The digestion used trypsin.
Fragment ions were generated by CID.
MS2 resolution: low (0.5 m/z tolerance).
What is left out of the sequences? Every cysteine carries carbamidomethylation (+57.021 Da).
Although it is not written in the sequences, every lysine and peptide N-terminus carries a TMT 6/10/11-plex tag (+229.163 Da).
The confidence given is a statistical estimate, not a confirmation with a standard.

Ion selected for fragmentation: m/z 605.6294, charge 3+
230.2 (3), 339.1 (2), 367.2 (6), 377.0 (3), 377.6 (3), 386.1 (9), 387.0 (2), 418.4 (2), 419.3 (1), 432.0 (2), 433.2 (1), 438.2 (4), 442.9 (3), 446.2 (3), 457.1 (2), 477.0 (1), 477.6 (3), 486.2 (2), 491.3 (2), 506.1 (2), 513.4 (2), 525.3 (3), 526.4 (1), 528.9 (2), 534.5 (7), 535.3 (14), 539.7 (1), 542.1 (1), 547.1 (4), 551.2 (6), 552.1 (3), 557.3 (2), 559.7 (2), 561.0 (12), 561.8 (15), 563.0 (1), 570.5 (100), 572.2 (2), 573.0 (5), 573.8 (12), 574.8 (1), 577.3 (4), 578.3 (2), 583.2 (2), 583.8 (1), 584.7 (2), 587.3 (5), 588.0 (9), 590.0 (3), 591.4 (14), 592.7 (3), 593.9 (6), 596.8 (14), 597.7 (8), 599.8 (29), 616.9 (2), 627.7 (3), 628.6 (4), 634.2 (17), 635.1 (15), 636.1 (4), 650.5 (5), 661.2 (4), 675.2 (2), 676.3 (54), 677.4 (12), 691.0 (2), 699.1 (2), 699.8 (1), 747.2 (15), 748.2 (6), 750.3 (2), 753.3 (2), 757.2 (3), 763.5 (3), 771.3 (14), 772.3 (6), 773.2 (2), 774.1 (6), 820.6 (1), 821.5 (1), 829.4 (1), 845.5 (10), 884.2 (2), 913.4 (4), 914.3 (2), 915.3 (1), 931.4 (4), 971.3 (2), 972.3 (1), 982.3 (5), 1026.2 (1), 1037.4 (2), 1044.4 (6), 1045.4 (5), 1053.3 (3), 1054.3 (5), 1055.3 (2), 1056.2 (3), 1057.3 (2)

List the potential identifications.
1) TDDDAPSLHSETAAR, probability 0.99

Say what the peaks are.
| m/z | ion |
|---|---|
| 386.1 | y7++ |
| 446.2 | b2 |
| 547.1 | y5 |
| 561.8 | y11-NH3++ or y11-H2O++ |
| 570.5 | y11++ |
| 591.4 | b9++ |
| 599.8 | prec-H2O+++ |
| 627.7 | y12++ |
| 634.2 | y6 |
| 676.3 | b4 or y13-H2O++ |
| 747.2 | b5 |
| 748.2 | b5 iso1 |
| 771.3 | y7 |
| 772.3 | y7 iso1 |
| 931.4 | b7 |
| 1044.4 | b8 |